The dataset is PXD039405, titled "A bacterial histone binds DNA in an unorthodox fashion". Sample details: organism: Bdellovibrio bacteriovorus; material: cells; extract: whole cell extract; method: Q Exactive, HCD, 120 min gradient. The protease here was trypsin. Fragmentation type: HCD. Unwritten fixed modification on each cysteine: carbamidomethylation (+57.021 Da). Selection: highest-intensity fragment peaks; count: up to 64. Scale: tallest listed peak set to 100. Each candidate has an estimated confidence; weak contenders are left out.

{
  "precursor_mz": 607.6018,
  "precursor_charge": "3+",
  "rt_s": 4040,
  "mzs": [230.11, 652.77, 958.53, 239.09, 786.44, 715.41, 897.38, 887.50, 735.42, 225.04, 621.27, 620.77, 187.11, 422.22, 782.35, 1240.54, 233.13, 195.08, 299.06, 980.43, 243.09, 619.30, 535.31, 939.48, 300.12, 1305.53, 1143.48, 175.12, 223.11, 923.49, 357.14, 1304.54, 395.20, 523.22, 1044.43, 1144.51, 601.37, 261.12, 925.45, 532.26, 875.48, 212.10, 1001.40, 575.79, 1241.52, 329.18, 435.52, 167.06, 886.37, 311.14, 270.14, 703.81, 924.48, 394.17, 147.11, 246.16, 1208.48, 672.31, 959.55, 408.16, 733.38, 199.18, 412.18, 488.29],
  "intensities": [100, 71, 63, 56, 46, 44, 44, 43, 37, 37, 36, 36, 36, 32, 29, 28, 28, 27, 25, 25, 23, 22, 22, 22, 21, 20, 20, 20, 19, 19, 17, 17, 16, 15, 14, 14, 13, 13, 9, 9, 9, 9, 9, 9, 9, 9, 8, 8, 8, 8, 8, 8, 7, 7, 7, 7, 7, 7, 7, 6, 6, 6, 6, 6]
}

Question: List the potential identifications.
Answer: TQVSTPYM[+15.9949]DYSHGYR
Confidence: 0.99

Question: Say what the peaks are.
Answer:
y1 175.12
b2-H2O 212.10
b2 230.11
b3 329.18
y3 395.20
internal-PYM[+15.9949] 408.16
y4 532.26
y5 619.30
y10-CH4SO^2 620.77
y10-CH4SO^2 iso1 621.27
y10^2 652.77
y6 782.35
y7 897.38
y8-CH4SO 980.43
y8 1044.43
y9-CH4SO 1143.48
y10-CH4SO 1240.54
y10 1304.54
y10 iso1 1305.53

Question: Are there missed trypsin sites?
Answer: Missed cleavages: none.

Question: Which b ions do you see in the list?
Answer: b2 and b3.